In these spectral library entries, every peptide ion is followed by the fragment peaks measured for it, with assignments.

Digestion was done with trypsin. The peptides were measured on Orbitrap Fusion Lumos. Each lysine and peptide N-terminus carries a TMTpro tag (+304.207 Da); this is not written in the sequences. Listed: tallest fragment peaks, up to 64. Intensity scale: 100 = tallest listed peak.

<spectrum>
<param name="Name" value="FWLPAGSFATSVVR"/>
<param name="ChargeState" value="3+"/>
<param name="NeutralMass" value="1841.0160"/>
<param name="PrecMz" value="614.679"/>
<masses>120.081 141.102 169.097 175.118 207.113 226.118 226.811 226.827 230.170 243.400 257.161 274.186 286.707 295.140 305.214 305.688 313.150 319.685 341.182 373.255 390.306 418.298 424.289 424.754 432.224 451.319 452.283 460.287 489.335 509.305 517.367 521.305 538.349 546.295 546.798 561.334 594.379 602.420 610.367 622.390 632.370 638.362 715.505 718.425 723.451 739.412 751.445 762.420 779.439 829.546 843.435 844.426 849.465 866.467 905.489 923.492 976.523 977.522 994.531 1045.578 1073.568 1074.578 1091.579 1155.720</masses>
<heights>17 16 17 12 3 14 14 44 4 3 5 4 3 11 11 5 9 6 3 4 3 5 16 3 3 13 82 10 6 7 4 4 3 6 6 32 7 9 25 7 34 100 5 4 13 3 72 3 20 7 3 3 3 13 4 49 3 4 36 3 4 5 41 3</heights>
<label>"immonium F" "internal PA-CO" "internal PA" "y1" "" "internal PAG" "" "" "" "" "y2-NH3" "y2" "" "" "tag ion" "" "internal PAGS" "" "" "y3" "" "" "a1" "" "" "" "b1" "y4" "" "" "" "" "" "y11^2+" "y11^2+ isotope" "y5" "" "" "a2" "" "y6" "b2" "" "" "a3" "" "b3" "y7-NH3" "y7" "" "" "" "" "y8" "y9-H2O" "y9" "y10-H2O" "" "y10" "b7-H2O" "y11-H2O" "y11-H2O isotope" "y11" ""</label>
</spectrum>
Posterior probability: 99%

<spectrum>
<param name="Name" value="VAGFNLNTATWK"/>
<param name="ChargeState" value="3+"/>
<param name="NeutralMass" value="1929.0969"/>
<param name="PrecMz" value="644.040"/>
<masses>120.081 159.091 200.140 216.098 226.822 228.134 230.170 233.180 260.139 262.118 288.133 305.214 310.690 311.171 323.225 340.209 376.288 388.288 390.177 390.304 397.231 404.283 418.298 450.318 451.320 453.771 475.319 479.624 531.382 532.341 539.304 543.304 543.798 552.312 552.806 561.316 574.327 604.849 616.471 636.398 637.399 651.416 679.409 720.435 737.446 738.447 748.434 765.455 791.473 792.451 793.452 806.464 809.483 839.475 878.547 906.535 910.532 1006.565 1007.548 1020.580 1024.577 1103.621 1121.620 1275.706</masses>
<heights>13 10 4 9 21 5 5 3 4 5 2 11 9 4 5 4 6 5 4 5 5 29 16 4 81 11 21 2 34 47 5 5 16 18 11 6 3 4 4 4 58 10 43 4 3 49 2 6 5 5 100 2 16 2 5 28 7 4 2 9 4 2 2 2</heights>
<label>"immonium F" "immonium W" "internal NL-CO" "internal NT" "" "internal NL" "" "" "internal TW-CO" "internal FN" "internal TW" "tag ion" "y2-NH3^2+" "" "" "" "a1" "" "internal AGFN" "" "" "b1" "" "" "y1" "" "b2" "" "" "b3" "" "" "" "" "" "" "" "" "" "" "y2" "a4" "b4" "y3-H2O" "" "y3" "" "a5" "y4-H2O" "y4-NH3" "b5" "" "y4" "" "a6" "b6" "y5" "y6-H2O" "y6-NH3" "b7" "y6" "b8-H2O" "b8" "b10-H2O"</label>
</spectrum>
Posterior probability: 99%

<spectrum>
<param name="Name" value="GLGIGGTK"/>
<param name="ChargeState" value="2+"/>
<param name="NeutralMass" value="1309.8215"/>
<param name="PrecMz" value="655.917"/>
<masses>222.415 226.815 226.831 230.170 233.179 274.413 294.193 305.214 322.223 323.226 362.235 388.287 392.248 420.241 433.794 447.325 451.319 475.321 503.818 508.339 532.341 552.367 579.377 609.387 617.429 645.425 646.911 666.410 673.327 680.425 702.451 745.184 745.260 759.467 779.491 831.950 832.443 836.514 843.487 860.512 878.529 894.976 903.485 905.489 905.989 949.600 964.472 1006.623 1078.659 1081.662 1099.552 1131.683 1132.674 1135.682 1149.694 1153.698 1155.711</masses>
<heights>2 19 13 12 11 2 2 16 3 11 18 5 3 5 2 10 27 15 3 4 28 7 7 12 13 26 9 46 3 8 14 4 3 10 7 3 4 28 5 11 4 4 12 4 9 10 4 9 14 8 2 9 10 7 100 61 45</heights>
<label>"" "" "" "" "" "" "" "tag ion" "" "" "b1" "" "" "" "" "a2" "y1" "b2" "" "" "b3" "y2" "" "y3" "a4" "b4" "precursor-H2O^2+" "y4" "" "" "b5" "" "" "b6" "y5" "" "" "y6" "" "b7" "" "" "" "" "" "y7" "" "" "" "" "" "" "" "" "" "" ""</label>
</spectrum>
Posterior probability: 99%

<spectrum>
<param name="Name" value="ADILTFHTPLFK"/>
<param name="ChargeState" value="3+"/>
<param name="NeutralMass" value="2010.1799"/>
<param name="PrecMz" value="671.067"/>
<masses>110.071 120.080 183.148 211.118 211.143 226.814 226.830 230.169 233.179 239.113 257.139 285.133 305.213 359.226 376.251 386.181 388.287 400.744 404.765 409.750 450.316 451.319 474.278 491.277 514.813 537.815 551.813 579.332 580.324 588.340 593.332 598.387 602.336 603.362 604.361 641.859 647.387 665.062 689.453 707.403 711.471 717.445 721.457 774.465 790.504 800.482 807.518 808.523 817.490 818.492 865.547 891.558 909.570 916.520 919.545 921.534 937.565 947.550 965.560 1028.622 1046.633 1074.625 1102.618 1670.896</masses>
<heights>53 18 5 2 4 5 4 4 4 12 4 6 4 4 5 7 3 15 5 10 2 31 4 30 11 10 17 9 8 9 5 44 18 2 37 3 3 18 3 2 15 35 2 7 3 42 4 100 3 47 3 2 16 6 7 4 10 32 38 4 3 2 4 2</heights>
<label>"immonium H" "immonium F" "internal PL-CO" "internal HT-CO" "internal PL" "" "" "" "" "internal HT" "internal FH-CO" "internal FH" "tag ion" "" "b1" "internal TFH" "" "" "y4^2+" "" "" "y1" "" "b2" "y6-H2O^2+" "" "b7^2+" "" "" "" "b8-H2O^2+" "y2" "b8^2+" "" "b3" "b9-H2O^2+" "" "precursor-H2O^3+" "a4" "b10^2+" "y3" "b4" "" "" "" "b5-H2O" "" "y4" "" "b5" "" "y5-H2O" "y5" "" "" "" "a6" "b6-H2O" "b6" "y6-H2O" "y6" "a7" "b7" ""</label>
</spectrum>
Posterior probability: 99%

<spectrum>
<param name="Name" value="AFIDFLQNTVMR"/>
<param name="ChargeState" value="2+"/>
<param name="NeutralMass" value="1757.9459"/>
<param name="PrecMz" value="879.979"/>
<masses>226.821 230.170 252.269 289.132 305.215 323.223 351.034 376.185 376.251 386.458 451.319 477.034 491.365 523.322 636.407 676.696 745.372 748.376 751.430 758.241 898.498 1008.527 1011.582 1049.784 1091.983 1123.553 1139.638 1236.649 1383.709 1454.751 1580.787 1585.798 1586.810 1597.812 1601.820 1603.826 1625.815 1706.632</masses>
<heights>100 5 5 5 9 5 5 4 17 4 4 4 4 8 6 5 6 5 22 5 12 62 10 5 5 13 7 6 14 5 8 7 8 57 24 53 6 5</heights>
<label>"" "" "" "y2-NH3" "tag ion" "" "" "internal FID" "b1" "" "" "" "" "b2" "b3" "" "" "y6" "b4" "" "b5" "y8" "b6" "" "" "y9" "b7" "y10" "y11" "" "" "" "" "" "" "" "" ""</label>
</spectrum>
Posterior probability: 99%

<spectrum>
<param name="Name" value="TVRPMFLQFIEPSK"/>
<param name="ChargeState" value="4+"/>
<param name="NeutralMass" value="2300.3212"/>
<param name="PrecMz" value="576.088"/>
<masses>110.071 120.080 155.081 209.092 224.102 226.155 226.821 230.170 233.165 254.149 269.680 305.215 318.206 323.224 339.237 358.735 388.288 390.303 399.270 418.297 445.266 450.318 451.320 461.306 475.319 477.263 489.334 518.799 538.352 548.373 561.344 583.856 617.394 625.374 635.405 639.371 680.422 698.908 712.905 716.464 746.437 755.453 757.956 764.444 769.448 820.478 827.461 828.465 833.970 834.469 844.528 845.023 872.491 927.533 1089.597 1117.601 1149.676 1235.667 1263.667 1269.666 1277.727 1316.959 1397.834 1478.774</masses>
<heights>5 24 9 2 3 3 21 4 4 7 5 10 24 4 2 4 11 3 2 7 4 2 29 3 2 2 6 14 34 5 8 8 12 16 48 100 27 25 61 6 6 3 4 3 7 3 6 6 5 6 3 3 2 3 2 2 3 3 2 2 4 2 2 2</heights>
<label>"" "immonium F" "" "" "" "" "" "" "" "" "y2^2+" "tag ion" "y3^2+" "" "" "" "" "" "" "" "b5^2+" "" "y1" "" "" "" "" "b6^2+" "y2" "" "" "" "y3-H2O" "" "y3" "b8^2+" "" "" "b9^2+" "" "y4-H2O" "" "" "y4" "b10^2+" "" "" "" "b11^2+" "b11^2+ isotope" "" "" "b5-NH3" "" "" "" "b7" "" "" "" "b8" "" "" ""</label>
</spectrum>
Posterior probability: 99%